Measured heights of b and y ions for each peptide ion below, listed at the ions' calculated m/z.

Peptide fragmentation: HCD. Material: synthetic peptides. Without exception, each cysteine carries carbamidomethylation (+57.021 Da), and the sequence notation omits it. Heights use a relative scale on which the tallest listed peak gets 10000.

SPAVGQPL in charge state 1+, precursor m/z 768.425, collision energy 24
229.155:1100 y(2)
256.129:500 b(3)
355.198:1300 b(4)
357.213:300 y(3)
412.219:400 b(5)
414.235:400 y(4)
513.303:400 y(5)
540.278:10000 b(6)
584.340:200 y(6)
637.330:300 b(7)

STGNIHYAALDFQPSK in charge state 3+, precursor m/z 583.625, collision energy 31
147.113:1000 y(1)
189.087:3201 b(2)
234.145:1000 y(2)
303.666:300 y(5)++
331.198:9502 y(3)
417.721:300 y(7)++
459.256:700 y(4)
473.235:100 b(5)
572.275:100 b(11)++
606.325:3201 y(5)
610.294:500 b(6)
638.820:3000 y(11)++
695.362:400 y(12)++
721.352:4700 y(6)
752.383:600 y(13)++
773.358:400 b(7)
780.894:10000 y(14)++
831.418:1899 y(15)++
834.436:2100 y(7)
844.395:600 b(8)
905.473:2400 y(8)
915.432:2100 b(9)
976.510:3301 y(9)
1028.516:100 b(10)
1139.573:3101 y(10)
1143.543:500 b(11)
1276.632:800 y(11)

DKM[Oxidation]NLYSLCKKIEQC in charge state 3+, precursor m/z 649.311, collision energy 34
179.048:10000 y(1)
244.129:2200 b(2)
307.107:800 y(2)
309.649:100 b(5)++
391.165:800 b(3)
403.215:100 y(6)++
434.697:200 b(7)++
436.150:200 y(3)
483.231:600 y(7)++
505.208:900 b(4)
539.773:200 y(8)++
583.289:600 y(9)++
618.292:1400 b(5)
635.302:300 b(10)++
664.820:600 y(10)++
677.329:1300 y(5)
699.349:500 b(11)++
721.363:400 y(11)++
755.891:200 b(12)++
778.384:1000 y(12)++
781.355:500 b(6)
805.424:1200 y(6)
820.413:1200 b(13)++
851.902:900 y(13)++
868.387:400 b(7)
884.442:300 b(14)++
965.454:1200 y(7)
981.471:200 b(8)
1078.538:300 y(8)
1165.570:700 y(9)
1328.634:300 y(10)

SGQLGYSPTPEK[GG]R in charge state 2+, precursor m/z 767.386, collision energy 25
145.061:200 b(2)
175.119:500 y(1)
273.119:3799 b(3)
386.203:1600 b(4)
417.257:600 y(2)
421.230:400 y(6)++
443.225:1300 b(5)
464.746:300 y(7)++
546.278:300 y(8)++
574.788:200 y(9)++
606.288:2300 b(6)
631.330:1500 y(10)++
643.352:3101 y(4)
693.320:2400 b(7)
695.360:300 y(11)++
744.400:400 y(5)
841.453:10000 y(6)
891.421:900 b(9)
928.485:8999 y(7)
1091.548:3000 y(8)
1117.516:300 b(11)
1148.569:7598 y(9)
1261.654:1400 y(10)
1359.654:300 b(12)

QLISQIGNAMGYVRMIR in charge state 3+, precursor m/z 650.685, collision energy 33
175.119:1700 y(1)
242.150:2300 b(2)
355.234:800 b(3)
419.243:300 y(3)
442.266:300 b(4)
447.753:100 y(7)++
513.273:100 y(8)++
548.791:400 y(9)++
605.813:600 y(10)++
634.324:6602 y(11)++
690.866:4900 y(12)++
754.895:2200 y(13)++
798.411:10000 y(14)++
854.953:6802 y(15)++
911.495:600 y(16)++

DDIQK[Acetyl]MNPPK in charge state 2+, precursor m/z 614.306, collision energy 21
147.113:400 y(1)
231.061:600 b(2)
244.166:1200 y(2)
341.218:10000 y(3)
344.145:1801 b(3)
442.737:2700 y(7)++
455.261:2100 y(4)
472.204:900 b(4)
499.279:3701 y(8)++
556.792:200 y(9)++
586.302:3201 y(5)
642.309:3000 b(5)
756.407:4500 y(6)
773.350:1400 b(6)
884.466:4399 y(7)
887.393:2900 b(7)
984.445:500 b(8)
997.550:400 y(8)
1081.498:200 b(9)

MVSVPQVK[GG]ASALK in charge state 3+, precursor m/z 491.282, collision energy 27
147.113:300 y(1)
231.116:900 b(2)
260.197:100 y(2)
318.148:200 b(3)
366.224:100 y(6)++
415.758:200 y(7)++
417.217:100 b(4)
418.266:200 y(4)
489.303:500 y(5)
528.314:10000 y(9)++
577.848:400 y(10)++
621.364:400 y(11)++
642.328:100 b(6)
670.898:400 y(12)++
731.441:700 y(6)
830.509:500 y(7)
958.568:100 y(8)
1055.621:1100 y(9)

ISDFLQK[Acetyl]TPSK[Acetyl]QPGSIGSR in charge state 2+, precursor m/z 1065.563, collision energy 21
175.119:300 y(1)
262.151:100 y(2)
319.172:1801 y(3)
432.257:600 y(4)
463.219:600 b(4)
519.289:300 y(5)
576.303:800 b(5)
673.363:6602 y(7)
704.361:900 b(6)
777.912:900 b(13)++
801.421:1899 y(8)
834.457:600 y(15)++
874.467:2800 b(7)
907.992:300 y(16)++
965.505:300 y(17)++
971.527:600 y(9)
975.515:3701 b(8)
1058.559:200 y(10)
1155.612:10000 y(11)
1159.599:100 b(10)
1256.659:4299 y(12)
1329.705:1000 b(11)
1426.765:1600 y(13)
1457.763:2600 b(12)
1554.816:1100 b(13)
1698.870:100 b(15)
1811.954:400 b(16)

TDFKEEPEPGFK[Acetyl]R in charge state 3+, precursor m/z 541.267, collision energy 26
217.082:1500 b(2)
323.687:10000 y(5)++
345.224:200 y(2)
364.150:200 b(3)
375.669:200 b(6)++
424.195:1500 b(7)++
436.735:300 y(7)++
488.717:900 b(8)++
492.293:400 y(3)
549.314:1300 y(4)
621.288:300 b(5)
629.825:200 y(10)++
646.367:8501 y(5)
703.359:1000 y(11)++
750.330:2300 b(6)
760.873:200 y(12)++
775.410:200 y(6)
847.383:300 b(7)
872.462:200 y(7)
976.426:2100 b(8)

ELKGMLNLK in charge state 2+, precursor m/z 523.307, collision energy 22
147.113:1700 y(1)
243.134:1700 b(2)
244.166:400 y(4)++
260.197:800 y(2)
371.229:500 b(3)
374.240:600 y(3)
402.244:7798 y(7)++
428.250:200 b(4)
458.786:10000 y(8)++
487.324:1000 y(4)
559.291:300 b(5)
618.364:500 y(5)
672.375:200 b(6)
675.386:5898 y(6)
786.418:500 b(7)
803.481:2200 y(7)
899.502:700 b(8)